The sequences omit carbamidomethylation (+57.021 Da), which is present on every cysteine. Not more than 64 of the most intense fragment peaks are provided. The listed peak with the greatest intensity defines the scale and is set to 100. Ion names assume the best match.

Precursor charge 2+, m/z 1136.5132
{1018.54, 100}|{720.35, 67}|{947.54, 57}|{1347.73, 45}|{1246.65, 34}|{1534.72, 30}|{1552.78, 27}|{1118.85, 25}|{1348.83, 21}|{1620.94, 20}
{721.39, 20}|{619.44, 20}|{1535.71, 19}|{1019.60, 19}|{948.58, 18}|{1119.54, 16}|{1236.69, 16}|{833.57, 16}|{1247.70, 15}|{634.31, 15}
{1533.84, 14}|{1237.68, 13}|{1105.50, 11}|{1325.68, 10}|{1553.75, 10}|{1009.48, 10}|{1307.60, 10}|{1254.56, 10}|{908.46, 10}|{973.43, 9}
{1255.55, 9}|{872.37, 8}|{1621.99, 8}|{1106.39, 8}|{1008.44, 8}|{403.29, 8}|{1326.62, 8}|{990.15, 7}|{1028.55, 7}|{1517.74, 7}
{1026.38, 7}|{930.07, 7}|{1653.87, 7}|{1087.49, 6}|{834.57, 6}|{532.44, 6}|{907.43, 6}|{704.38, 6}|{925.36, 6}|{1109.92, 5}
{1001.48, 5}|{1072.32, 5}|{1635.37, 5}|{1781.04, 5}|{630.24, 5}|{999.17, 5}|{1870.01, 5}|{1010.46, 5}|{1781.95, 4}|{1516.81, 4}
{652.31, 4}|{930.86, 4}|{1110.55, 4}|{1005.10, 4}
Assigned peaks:
y4	403.29
y5	532.44
y6	619.44
y7	720.35
y8	833.57
y9	947.54
y10	1018.54
y12	1246.65
y13	1347.73
y14	1533.84
y15	1620.94
y16	1781.04
y19++	1072.32
b5	652.31
b7	925.36
b8	1026.38
b10	1254.56
b11	1325.68
b13	1552.78
b14	1653.87
b16	1870.01
y10-NH3	1001.48
y14-NH3	1516.81
b5-H2O	634.31
b7-H2O	907.43
b7-NH3	908.46
b8-H2O	1008.44
b8-NH3	1009.48
b10-H2O	1236.69
b11-H2O	1307.60
b13-H2O	1534.72
y8 isotope	834.57
y9 isotope	948.58
b8-NH3 isotope	1010.46
y10 isotope	1019.60
b10-H2O isotope	1237.68
y12 isotope	1247.70
b10 isotope	1255.55
b11 isotope	1326.62
y13 isotope	1348.83
b13 isotope	1553.75
y15 isotope	1621.99
y16 isotope	1781.95
ID: EFTNCSWTDIANITSENAAK
Conf.: secure, 99%
Mods: only the fixed ones
Molecular formula: C96H146N26O36S
Protein: N-acetylglucosamine-6-phosphate deacetylase (nagA, O34450)
Protein's organism: Bacillus subtilis

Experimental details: Taxonomy: Bacillus subtilis subsp. subtilis str. 168. Proteolysis: trypsin. Fragmentation method: CID. Fragment m/z values are accurate only to about 0.5.